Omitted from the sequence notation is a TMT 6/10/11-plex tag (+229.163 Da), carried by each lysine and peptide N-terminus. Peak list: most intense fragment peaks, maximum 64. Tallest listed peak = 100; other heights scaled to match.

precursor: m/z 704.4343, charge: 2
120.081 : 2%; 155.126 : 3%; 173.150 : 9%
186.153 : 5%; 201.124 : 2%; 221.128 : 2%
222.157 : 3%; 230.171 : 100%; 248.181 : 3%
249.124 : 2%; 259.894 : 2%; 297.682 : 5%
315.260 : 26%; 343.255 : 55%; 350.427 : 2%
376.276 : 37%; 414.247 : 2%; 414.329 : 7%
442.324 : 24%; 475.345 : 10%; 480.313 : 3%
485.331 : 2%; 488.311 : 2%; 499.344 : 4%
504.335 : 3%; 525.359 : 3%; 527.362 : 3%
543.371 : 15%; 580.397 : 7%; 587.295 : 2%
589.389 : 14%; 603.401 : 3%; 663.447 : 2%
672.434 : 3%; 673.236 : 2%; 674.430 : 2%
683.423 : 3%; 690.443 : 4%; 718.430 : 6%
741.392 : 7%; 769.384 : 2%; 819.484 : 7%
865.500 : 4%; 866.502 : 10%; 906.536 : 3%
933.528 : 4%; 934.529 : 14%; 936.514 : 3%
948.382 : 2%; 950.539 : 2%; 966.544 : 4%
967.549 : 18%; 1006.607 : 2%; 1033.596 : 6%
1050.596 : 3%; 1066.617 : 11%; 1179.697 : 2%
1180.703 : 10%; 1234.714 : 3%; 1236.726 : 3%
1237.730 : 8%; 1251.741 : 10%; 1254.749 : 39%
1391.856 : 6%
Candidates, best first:
- LVTFENVK 99%
Modifications: only the fixed ones; Formula: C60[13C]8H112N12[15N]2O17; Cleavages seen: 7 of 7; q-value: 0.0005; From protein: Protein transport protein Sec31A (SEC31A, A0A8C0Z5D1); Position in protein: 404-411
Annotation:
376.276: y1
475.345: y2
589.389: y3
718.430: y4
865.500: y5
966.544: y6
343.255: b1
442.324: b2
543.371: b3
690.443: b4
819.484: b5
933.528: b6
525.359: b3-18
672.434: b4-18
315.260: a1
414.329: a2
120.081: immonium F
230.171: whole tag

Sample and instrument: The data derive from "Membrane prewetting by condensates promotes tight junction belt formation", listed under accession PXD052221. Sample organism: Canis lupus familiaris. Recorded for this sample: strain: MDCK-II. Enzymatic digestion was performed using trypsin. Instrument = Orbitrap Fusion Lumos.